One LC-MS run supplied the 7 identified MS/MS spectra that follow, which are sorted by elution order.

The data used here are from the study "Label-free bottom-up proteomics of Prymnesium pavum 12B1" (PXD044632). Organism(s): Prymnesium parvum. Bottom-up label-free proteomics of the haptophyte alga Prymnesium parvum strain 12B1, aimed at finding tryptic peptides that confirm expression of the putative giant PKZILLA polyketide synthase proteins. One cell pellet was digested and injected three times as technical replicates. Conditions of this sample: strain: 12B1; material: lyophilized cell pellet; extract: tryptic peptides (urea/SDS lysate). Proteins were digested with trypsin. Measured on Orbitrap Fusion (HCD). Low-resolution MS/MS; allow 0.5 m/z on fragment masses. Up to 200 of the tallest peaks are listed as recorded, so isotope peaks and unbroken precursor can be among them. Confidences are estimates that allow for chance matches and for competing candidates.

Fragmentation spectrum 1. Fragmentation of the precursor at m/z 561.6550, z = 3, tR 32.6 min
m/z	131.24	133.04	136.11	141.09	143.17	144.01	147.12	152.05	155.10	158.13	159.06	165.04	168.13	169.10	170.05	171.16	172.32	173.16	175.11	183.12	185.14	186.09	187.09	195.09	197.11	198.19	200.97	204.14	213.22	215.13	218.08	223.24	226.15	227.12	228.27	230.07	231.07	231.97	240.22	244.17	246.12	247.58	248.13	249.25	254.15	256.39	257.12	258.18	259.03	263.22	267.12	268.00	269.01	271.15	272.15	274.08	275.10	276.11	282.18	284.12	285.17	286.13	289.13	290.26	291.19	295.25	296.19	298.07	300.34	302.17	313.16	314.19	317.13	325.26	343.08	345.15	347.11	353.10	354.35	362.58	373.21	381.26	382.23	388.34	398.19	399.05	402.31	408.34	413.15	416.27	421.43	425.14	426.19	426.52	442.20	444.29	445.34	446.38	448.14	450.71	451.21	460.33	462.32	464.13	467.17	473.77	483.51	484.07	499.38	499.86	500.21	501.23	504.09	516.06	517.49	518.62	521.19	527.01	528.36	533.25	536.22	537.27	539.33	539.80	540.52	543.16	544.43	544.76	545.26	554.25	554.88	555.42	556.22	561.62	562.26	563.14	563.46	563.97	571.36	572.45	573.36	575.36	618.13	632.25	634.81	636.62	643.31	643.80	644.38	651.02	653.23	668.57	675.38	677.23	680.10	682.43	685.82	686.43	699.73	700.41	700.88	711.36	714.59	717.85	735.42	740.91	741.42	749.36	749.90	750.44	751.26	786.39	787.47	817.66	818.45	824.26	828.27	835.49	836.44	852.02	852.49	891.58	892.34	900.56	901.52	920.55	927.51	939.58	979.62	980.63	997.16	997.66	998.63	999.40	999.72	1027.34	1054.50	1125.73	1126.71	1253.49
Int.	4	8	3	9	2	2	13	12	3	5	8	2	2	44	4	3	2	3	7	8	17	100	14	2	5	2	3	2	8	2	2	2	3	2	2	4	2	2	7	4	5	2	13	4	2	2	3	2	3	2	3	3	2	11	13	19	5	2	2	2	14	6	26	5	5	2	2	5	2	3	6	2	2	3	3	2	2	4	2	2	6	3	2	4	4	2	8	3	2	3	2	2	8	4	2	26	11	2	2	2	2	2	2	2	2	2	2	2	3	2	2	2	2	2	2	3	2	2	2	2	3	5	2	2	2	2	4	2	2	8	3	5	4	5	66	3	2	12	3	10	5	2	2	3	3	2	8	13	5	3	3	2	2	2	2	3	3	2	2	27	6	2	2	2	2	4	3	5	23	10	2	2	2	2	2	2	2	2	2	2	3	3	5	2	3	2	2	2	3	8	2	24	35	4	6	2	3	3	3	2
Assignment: GQVLC(+57.02)KPNTIKPVTK (secure)
Theoretical neutral mass: 1681.9549 Da | Matched intensity: 31% | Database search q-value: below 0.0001 | Species: Prymnesium parvum
What each peak is: 147.12 y1; 158.13 a2; 169.10 b2-NH3; 186.09 b2; 248.13 y2; 267.12 b3-H2O; 285.17 b3; 398.19 b4; 426.19 y4-H2O; 444.29 y4; 572.45 y5; 573.36 y5 isotope; 643.80 y11 2+; 749.90 y13 2+; 997.66 y9; 998.63 b9; 1125.73 y10

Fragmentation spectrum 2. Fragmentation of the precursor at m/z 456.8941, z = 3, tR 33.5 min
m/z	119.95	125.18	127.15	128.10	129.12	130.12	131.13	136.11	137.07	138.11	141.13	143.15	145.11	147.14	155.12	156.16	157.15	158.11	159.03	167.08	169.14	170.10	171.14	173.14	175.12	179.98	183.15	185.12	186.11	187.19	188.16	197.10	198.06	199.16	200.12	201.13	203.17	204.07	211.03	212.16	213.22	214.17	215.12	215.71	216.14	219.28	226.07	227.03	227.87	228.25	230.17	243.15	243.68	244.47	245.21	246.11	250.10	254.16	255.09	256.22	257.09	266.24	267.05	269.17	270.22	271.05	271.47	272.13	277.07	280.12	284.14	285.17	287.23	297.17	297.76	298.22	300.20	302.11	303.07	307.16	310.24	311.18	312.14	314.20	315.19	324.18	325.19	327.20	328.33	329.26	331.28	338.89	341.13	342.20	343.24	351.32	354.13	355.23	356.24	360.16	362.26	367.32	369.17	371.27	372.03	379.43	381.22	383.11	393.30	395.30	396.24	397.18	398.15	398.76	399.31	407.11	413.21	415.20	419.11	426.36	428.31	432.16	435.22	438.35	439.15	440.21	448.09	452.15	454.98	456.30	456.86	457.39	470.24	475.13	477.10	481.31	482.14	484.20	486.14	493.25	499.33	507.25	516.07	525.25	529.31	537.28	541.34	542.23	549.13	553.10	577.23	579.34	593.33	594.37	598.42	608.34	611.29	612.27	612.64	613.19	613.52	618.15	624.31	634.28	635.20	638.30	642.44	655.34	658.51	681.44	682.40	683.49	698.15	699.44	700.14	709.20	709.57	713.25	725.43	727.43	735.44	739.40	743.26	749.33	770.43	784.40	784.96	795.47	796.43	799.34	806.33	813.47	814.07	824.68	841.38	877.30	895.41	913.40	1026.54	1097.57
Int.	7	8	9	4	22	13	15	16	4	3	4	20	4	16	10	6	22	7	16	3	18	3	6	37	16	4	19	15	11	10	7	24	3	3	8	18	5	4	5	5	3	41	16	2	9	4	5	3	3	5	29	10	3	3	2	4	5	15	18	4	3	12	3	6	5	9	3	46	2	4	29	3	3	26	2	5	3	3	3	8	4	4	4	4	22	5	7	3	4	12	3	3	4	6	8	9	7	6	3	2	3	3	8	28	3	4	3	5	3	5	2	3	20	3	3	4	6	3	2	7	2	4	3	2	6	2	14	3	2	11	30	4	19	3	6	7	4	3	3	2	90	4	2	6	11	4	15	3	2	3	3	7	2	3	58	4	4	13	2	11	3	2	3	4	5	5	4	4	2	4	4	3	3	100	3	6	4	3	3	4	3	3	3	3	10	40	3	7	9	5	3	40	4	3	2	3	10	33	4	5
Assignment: LSAALEGDAAGEHK (secure)
Theoretical neutral mass: 1367.6681 Da | Matched intensity: 22% | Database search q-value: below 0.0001 | Species: Prymnesium parvum
What each peak is: 129.12 y1-H2O; 147.14 y1; 173.14 a2; 183.15 b2-H2O; 201.13 b2; 254.16 b3-H2O; 272.13 b3; 284.14 y2; 315.19 a4; 343.24 b4; 413.21 y3; 470.24 y4; 541.34 y5; 542.23 y5 isotope; 612.27 y6; 642.44 b7; 727.43 y7; 784.40 y8; 895.41 y9-H2O; 913.40 y9; 1026.54 y10; 1097.57 y11

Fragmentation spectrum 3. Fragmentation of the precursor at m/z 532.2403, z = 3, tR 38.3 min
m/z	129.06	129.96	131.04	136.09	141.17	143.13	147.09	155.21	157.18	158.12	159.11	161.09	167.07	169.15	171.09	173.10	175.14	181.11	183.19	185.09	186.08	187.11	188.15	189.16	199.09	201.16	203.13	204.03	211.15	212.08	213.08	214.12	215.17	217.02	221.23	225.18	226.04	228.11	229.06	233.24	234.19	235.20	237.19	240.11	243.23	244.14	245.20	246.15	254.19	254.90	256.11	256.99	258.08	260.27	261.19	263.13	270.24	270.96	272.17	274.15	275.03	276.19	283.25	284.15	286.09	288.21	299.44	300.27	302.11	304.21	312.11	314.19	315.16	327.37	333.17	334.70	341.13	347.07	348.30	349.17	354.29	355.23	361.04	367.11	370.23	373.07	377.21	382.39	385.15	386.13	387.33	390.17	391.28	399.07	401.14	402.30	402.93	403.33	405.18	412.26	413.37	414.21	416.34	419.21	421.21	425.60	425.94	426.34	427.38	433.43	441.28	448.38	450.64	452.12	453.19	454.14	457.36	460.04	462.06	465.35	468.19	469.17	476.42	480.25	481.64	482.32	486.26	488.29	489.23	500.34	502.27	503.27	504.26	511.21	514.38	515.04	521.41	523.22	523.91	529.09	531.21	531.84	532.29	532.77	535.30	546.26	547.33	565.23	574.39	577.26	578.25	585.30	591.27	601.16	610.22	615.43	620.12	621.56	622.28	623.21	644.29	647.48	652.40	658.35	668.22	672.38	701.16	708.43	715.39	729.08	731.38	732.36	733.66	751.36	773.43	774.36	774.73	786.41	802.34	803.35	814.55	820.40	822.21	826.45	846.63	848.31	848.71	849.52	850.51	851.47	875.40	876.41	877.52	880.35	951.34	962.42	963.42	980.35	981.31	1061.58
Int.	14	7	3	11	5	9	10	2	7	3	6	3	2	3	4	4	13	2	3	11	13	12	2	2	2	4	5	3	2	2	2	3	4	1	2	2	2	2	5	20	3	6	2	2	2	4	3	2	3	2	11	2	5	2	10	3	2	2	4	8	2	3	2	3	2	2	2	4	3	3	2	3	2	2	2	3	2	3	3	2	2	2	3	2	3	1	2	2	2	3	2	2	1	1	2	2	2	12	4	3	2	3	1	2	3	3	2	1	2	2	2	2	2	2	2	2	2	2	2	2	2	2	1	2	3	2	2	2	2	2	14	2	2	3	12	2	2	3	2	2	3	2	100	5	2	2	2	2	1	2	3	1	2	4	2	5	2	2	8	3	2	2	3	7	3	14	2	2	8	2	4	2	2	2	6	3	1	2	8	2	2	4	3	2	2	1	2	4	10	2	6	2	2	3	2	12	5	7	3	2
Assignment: FLDSAVSC(+57.02)GHSSAEK (secure)
Theoretical neutral mass: 1593.7093 Da | Matched intensity: 14% | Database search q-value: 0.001 | Species: Prymnesium parvum
What each peak is: 129.06 y1-H2O; 147.09 y1; 233.24 a2; 243.23 b2-H2O; 261.19 b2; 276.19 y2; 347.07 y3; 416.34 y4-H2O; 521.41 y5; 610.22 y12 2+; 658.35 y6; 715.39 y7; 875.40 y8; 876.41 y8 isotope; 880.35 b8; 962.42 y9; 963.42 y9 isotope; 1061.58 y10

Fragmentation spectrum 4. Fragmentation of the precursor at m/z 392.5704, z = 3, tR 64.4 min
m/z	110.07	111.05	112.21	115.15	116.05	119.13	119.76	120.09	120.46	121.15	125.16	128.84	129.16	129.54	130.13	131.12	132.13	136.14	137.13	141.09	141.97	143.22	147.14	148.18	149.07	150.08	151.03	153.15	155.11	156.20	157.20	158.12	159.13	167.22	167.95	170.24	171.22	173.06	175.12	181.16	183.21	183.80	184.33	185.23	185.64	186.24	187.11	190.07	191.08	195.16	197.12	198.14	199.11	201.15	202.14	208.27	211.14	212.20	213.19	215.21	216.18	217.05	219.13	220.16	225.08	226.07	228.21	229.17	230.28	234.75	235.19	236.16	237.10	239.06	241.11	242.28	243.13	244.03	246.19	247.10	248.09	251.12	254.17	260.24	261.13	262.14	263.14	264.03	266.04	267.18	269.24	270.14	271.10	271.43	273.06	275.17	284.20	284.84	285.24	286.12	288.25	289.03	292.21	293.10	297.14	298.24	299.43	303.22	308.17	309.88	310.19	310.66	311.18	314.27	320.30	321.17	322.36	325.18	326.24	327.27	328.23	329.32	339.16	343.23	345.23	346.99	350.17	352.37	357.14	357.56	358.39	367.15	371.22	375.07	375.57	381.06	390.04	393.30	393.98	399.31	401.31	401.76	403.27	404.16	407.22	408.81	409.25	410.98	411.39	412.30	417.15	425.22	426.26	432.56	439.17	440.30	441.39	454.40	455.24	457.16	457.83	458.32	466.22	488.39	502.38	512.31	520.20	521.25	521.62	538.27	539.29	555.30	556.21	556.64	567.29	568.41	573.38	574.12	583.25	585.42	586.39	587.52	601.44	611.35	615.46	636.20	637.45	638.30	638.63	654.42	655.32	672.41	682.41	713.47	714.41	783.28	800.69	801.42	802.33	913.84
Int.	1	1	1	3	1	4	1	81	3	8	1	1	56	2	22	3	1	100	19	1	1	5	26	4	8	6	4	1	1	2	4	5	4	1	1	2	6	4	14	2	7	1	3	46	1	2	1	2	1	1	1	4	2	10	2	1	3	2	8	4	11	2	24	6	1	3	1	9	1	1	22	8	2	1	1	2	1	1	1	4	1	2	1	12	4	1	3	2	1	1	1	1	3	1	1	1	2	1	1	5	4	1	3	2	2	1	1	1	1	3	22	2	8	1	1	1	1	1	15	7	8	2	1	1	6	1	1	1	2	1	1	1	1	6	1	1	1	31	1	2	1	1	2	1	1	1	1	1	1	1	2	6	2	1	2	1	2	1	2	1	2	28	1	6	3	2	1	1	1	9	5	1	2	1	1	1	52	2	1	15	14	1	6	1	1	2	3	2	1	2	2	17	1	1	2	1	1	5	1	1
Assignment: YVLSKPLDLK (probable)
Theoretical neutral mass: 1174.6962 Da | Matched intensity: 29% | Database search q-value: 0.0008 | Species: Prymnesium parvum
What each peak is: 129.16 y1-H2O; 136.14 immonium Y; 147.14 y1; 235.19 a2; 260.24 y2; 263.14 b2; 488.39 y4; 573.38 b5-H2O; 585.42 y5; 801.42 b7; 802.33 b7 isotope

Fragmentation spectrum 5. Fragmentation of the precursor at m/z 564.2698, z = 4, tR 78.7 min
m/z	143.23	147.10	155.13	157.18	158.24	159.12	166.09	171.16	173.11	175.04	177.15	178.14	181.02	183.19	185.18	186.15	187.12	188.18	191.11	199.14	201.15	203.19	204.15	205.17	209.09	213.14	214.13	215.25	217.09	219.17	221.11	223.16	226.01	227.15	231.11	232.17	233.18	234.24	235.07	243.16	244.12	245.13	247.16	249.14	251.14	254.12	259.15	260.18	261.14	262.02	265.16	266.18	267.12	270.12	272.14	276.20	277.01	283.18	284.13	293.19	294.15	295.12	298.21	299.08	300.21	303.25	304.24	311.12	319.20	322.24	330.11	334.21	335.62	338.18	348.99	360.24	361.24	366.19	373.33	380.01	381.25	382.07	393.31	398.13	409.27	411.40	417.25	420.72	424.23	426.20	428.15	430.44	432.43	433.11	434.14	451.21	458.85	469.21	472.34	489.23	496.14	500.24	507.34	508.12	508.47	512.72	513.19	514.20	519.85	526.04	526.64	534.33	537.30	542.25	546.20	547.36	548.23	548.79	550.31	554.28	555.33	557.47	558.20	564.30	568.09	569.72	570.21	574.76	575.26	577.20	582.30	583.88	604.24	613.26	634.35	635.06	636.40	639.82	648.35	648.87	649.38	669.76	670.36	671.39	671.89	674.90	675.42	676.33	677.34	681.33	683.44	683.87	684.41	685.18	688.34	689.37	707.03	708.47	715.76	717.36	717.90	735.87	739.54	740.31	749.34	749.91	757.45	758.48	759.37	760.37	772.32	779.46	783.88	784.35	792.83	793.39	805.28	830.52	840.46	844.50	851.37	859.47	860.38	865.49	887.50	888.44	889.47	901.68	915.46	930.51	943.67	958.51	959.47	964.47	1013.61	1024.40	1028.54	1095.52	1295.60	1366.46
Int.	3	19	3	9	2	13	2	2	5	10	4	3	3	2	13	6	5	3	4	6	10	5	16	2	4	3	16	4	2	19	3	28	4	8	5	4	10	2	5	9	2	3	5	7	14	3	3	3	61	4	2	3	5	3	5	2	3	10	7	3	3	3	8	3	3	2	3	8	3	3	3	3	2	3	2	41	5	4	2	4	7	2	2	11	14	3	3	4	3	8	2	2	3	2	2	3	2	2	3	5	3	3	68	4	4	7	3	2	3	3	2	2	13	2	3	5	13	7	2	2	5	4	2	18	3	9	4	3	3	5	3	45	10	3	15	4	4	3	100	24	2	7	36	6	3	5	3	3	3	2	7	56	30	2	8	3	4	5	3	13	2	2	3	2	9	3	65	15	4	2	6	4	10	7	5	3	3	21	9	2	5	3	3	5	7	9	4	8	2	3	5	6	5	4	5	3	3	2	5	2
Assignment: AAEHQFRPTGAEAMSYFVGGK (secure)
Theoretical neutral mass: 2253.0637 Da | Matched intensity: 42% | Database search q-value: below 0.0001 | Species: Prymnesium parvum
What each peak is: 147.10 y1; 204.15 y2; 243.16 y3-H2O; 261.14 y3; 272.14 b3; 360.24 y4; 361.24 y4 isotope; 409.27 b4; 507.34 y5; 537.30 b5; 548.23 b10 2+; 583.88 b11 2+; 648.35 b12 2+; 670.36 y6; 671.39 y6 isotope; 683.87 b13 2+; 749.34 b14 2+; 757.45 y7; 758.48 y7 isotope; 783.88 b15-H2O 2+; 840.46 b7; 888.44 y8; 889.47 y8 isotope; 1095.52 b10; 1295.60 b12

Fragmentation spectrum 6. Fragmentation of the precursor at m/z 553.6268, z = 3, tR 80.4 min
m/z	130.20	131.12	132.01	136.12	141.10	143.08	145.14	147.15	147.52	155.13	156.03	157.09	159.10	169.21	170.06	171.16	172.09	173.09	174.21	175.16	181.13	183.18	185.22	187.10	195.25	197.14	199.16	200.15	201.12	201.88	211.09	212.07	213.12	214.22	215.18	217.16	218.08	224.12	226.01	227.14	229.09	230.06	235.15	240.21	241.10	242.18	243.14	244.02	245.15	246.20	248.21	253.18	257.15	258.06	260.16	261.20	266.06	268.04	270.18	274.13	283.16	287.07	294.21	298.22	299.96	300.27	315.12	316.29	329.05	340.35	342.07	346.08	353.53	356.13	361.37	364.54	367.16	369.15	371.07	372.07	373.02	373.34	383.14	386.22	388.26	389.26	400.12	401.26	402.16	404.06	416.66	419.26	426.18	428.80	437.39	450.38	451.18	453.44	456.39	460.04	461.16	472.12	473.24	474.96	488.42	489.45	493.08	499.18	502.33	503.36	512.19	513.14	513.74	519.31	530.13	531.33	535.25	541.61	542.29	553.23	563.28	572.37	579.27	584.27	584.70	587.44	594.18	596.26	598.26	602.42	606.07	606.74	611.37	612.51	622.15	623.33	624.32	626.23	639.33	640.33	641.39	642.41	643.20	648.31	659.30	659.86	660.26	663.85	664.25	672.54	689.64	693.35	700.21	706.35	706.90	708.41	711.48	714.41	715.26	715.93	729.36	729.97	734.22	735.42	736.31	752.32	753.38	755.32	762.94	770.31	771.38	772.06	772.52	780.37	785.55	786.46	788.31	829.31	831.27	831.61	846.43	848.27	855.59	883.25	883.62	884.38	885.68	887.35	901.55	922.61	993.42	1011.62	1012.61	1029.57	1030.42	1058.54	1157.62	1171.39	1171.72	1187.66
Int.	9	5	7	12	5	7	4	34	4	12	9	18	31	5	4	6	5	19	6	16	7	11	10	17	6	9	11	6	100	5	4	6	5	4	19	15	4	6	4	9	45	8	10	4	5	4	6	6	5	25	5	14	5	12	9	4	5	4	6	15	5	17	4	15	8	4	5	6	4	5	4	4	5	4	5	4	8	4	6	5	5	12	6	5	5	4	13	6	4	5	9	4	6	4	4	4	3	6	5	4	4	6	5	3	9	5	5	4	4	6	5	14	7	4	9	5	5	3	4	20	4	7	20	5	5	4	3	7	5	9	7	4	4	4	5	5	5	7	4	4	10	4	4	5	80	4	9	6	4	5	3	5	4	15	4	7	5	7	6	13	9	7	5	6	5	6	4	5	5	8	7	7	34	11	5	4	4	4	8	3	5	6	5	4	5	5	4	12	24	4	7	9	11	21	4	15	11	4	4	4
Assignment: VESWKQEIGNDLIK (secure)
Theoretical neutral mass: 1657.8675 Da | Matched intensity: 31% | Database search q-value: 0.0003 | Species: Prymnesium parvum
What each peak is: 147.15 y1; 159.10 immonium W; 201.12 a2; 229.09 b2; 260.16 y2; 298.22 b3-H2O; 373.34 y3; 488.42 y4; 502.33 b4; 579.27 y10 2+; 602.42 y5; 641.39 y6-H2O; 659.30 y6; 715.93 y12 2+; 772.52 y7; 780.37 y13 2+; 887.35 b7; 901.55 y8; 1029.57 y9; 1030.42 y9 isotope; 1157.62 y10

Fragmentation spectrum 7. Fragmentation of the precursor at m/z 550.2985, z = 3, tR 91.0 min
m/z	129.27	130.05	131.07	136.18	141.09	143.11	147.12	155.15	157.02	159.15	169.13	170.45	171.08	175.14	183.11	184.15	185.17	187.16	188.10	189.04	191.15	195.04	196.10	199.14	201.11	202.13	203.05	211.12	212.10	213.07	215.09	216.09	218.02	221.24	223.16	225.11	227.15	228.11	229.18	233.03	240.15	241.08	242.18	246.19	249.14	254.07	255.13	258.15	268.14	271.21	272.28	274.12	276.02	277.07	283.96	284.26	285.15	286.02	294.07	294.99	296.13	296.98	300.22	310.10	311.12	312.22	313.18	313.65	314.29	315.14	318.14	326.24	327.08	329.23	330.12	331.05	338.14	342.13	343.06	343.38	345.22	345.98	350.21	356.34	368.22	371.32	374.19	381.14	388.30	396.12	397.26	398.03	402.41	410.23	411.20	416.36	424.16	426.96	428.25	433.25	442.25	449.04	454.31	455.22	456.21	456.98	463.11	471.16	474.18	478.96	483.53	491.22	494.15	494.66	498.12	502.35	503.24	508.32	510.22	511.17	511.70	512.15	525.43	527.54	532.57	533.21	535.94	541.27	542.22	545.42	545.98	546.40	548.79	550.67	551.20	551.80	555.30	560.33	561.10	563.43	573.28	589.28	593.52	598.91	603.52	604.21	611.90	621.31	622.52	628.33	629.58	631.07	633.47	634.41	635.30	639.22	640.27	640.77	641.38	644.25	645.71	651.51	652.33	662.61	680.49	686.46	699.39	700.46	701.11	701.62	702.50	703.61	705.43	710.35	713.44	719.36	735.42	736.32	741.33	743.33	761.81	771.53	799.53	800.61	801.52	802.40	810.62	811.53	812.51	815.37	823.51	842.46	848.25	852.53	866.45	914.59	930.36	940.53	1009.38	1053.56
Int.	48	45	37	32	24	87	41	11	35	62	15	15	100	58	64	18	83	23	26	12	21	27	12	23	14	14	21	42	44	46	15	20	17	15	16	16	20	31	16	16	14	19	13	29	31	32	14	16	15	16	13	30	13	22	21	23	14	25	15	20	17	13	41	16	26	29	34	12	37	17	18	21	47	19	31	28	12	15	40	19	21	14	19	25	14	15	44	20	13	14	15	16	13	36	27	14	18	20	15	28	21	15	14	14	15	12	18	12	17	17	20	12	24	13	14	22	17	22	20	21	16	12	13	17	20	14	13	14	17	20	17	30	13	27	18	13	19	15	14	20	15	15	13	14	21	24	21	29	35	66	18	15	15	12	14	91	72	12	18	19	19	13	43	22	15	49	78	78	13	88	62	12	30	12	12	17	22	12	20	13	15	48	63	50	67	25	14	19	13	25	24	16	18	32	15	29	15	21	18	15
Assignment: NPDPSQPLVGVADIVK (secure)
Theoretical neutral mass: 1647.8832 Da | Matched intensity: 9% | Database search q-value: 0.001 | Species: Prymnesium parvum
What each peak is: 147.12 y1; 212.10 b2; 246.19 y2; 327.08 b3; 424.16 b4; 474.18 y4; 511.17 b5; 545.42 y5; 639.22 b6; 644.25 y6; 701.62 y7